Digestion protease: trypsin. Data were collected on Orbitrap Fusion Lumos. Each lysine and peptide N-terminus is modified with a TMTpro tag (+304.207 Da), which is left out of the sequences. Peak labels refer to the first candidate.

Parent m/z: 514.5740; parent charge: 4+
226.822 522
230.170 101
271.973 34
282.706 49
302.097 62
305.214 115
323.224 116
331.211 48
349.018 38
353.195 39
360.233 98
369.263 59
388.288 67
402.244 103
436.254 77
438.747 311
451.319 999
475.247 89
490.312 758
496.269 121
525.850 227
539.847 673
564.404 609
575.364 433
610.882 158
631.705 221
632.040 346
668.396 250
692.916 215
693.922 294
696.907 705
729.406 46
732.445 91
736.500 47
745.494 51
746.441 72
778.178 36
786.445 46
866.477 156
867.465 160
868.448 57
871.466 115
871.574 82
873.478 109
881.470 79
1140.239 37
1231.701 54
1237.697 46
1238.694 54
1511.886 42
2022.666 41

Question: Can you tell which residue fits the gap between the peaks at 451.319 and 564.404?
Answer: A gap of 113.085 fits leucine or isoleucine (L/I), residue mass 113.084.

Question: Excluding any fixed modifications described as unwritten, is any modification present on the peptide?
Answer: Nope.

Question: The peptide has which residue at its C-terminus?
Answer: Residue: lysine (K).

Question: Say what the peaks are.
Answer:
y1: 451.319
y2: 564.404
y2++: 282.706
b1++: 369.263
b4++: 490.312
b5++: 539.847
b6++: 575.364
b7++: 610.882
b8++: 668.396
b9++: 696.907
b10++: 746.441
intact tag: 305.214

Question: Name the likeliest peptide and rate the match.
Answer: KAGNVAADGVIK, probability 99%

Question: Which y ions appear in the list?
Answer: y1 and y2.

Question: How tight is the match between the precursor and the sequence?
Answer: The m/z calculates to 514.5740, so the error is 0.0 ppm.